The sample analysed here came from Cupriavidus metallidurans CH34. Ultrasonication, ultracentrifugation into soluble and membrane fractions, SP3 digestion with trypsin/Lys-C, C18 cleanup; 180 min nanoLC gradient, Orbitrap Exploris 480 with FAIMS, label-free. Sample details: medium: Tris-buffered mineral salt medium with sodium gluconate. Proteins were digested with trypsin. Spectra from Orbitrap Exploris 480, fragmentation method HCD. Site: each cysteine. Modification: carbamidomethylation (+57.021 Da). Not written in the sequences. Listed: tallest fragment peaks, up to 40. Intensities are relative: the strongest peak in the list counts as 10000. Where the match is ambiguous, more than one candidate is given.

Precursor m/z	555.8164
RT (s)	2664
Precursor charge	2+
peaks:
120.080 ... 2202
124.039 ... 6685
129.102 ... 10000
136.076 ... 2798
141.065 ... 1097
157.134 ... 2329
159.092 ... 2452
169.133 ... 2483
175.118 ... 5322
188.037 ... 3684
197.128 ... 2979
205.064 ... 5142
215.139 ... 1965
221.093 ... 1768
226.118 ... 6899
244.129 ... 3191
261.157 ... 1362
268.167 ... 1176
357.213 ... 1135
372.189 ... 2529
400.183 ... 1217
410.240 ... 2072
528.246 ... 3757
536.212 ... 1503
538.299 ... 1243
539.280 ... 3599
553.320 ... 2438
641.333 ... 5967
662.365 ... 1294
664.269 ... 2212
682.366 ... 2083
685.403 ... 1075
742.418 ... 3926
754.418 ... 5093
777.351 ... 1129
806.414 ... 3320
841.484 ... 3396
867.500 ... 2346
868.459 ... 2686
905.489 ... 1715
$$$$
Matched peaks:
ion	m/z
y1	175.118
y4	528.246
y5	641.333
y6	754.418
y7	867.500
b3	244.129
b4	357.213
b3-H2O	226.118
Best hit: GSVLLITHDR
How sure: near certain, 99%
Runners-up: n/a
Calculated monoisotopic mass: 1109.6193 Da | From protein: ATP-binding protein Uup (uup, Q1LKC6) | Protein positions: 204-213